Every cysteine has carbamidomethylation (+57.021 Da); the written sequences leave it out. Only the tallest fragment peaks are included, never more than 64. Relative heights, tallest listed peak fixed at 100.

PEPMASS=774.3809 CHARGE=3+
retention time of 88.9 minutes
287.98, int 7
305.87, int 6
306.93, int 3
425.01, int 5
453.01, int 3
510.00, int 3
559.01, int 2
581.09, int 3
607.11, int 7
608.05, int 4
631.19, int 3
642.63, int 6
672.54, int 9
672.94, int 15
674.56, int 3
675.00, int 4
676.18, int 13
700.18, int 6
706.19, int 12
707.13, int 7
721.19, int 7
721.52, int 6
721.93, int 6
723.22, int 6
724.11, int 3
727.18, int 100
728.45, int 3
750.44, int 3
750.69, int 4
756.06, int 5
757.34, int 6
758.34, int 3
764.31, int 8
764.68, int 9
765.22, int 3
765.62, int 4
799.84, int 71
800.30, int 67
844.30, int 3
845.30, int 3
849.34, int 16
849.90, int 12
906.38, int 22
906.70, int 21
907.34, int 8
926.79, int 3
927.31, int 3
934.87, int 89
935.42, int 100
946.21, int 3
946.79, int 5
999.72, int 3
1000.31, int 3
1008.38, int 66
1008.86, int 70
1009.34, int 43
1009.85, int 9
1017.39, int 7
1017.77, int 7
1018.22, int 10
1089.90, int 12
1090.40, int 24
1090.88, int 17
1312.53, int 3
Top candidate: AAYFGNVAQDQLGDIFAHDIR
Probability correct: 99%
Modified residues: none
Formula: C104H153N29O32
Calculated mass: 2320.1236 Da
Backbone bonds with an ion: 8 of 20
Precursor neutral mass: 2320.121 Da
Residues the ladder does not order: Q9-D19, I20-R21
Fragment annotation:
287.98, int 7 <?>
305.87, int 6 <?>
306.93, int 3 <?>
425.01, int 5 <?>
453.01, int 3 <?>
510.00, int 3 <?>
559.01, int 2 <?>
581.09, int 3 <?>
607.11, int 7 <?>
608.05, int 4 <?>
631.19, int 3 <?>
642.63, int 6 <?>
672.54, int 9 <?>
672.94, int 15 <y18 3+>
674.56, int 3 <?>
675.00, int 4 <?>
676.18, int 13 <?>
700.18, int 6 <?>
706.19, int 12 <b7-NH3>
707.13, int 7 <b7-NH3 isotope>
721.19, int 7 <?>
721.52, int 6 <?>
721.93, int 6 <?>
723.22, int 6 <b7>
724.11, int 3 <b7 isotope>
727.18, int 100 <y19 3+>
728.45, int 3 <?>
750.44, int 3 <?>
750.69, int 4 <?>
756.06, int 5 <?>
757.34, int 6 <?>
758.34, int 3 <?>
764.31, int 8 <?>
764.68, int 9 <y13 2+>
765.22, int 3 <?>
765.62, int 4 <?>
799.84, int 71 <y14 2+>
800.30, int 67 <?>
844.30, int 3 <?>
845.30, int 3 <?>
849.34, int 16 <y15 2+>
849.90, int 12 <?>
906.38, int 22 <y16 2+>
906.70, int 21 <?>
907.34, int 8 <?>
926.79, int 3 <?>
927.31, int 3 <?>
934.87, int 89 <?>
935.42, int 100 <y17 2+>
946.21, int 3 <?>
946.79, int 5 <?>
999.72, int 3 <?>
1000.31, int 3 <?>
1008.38, int 66 <?>
1008.86, int 70 <y18 2+>
1009.34, int 43 <?>
1009.85, int 9 <?>
1017.39, int 7 <b19 2+>
1017.77, int 7 <?>
1018.22, int 10 <?>
1089.90, int 12 <?>
1090.40, int 24 <y19 2+>
1090.88, int 17 <?>
1312.53, int 3 <?>

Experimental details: organism=Rhizobium cf. leguminosarum. Recorded for this sample: material: whole cell lysate; treatment: sulfoquinovose. The proteins underwent trypsin digestion. Peptides were fragmented with CID and the spectra were recorded on LTQ Orbitrap Elite. Fragment tolerance: 0.5 m/z.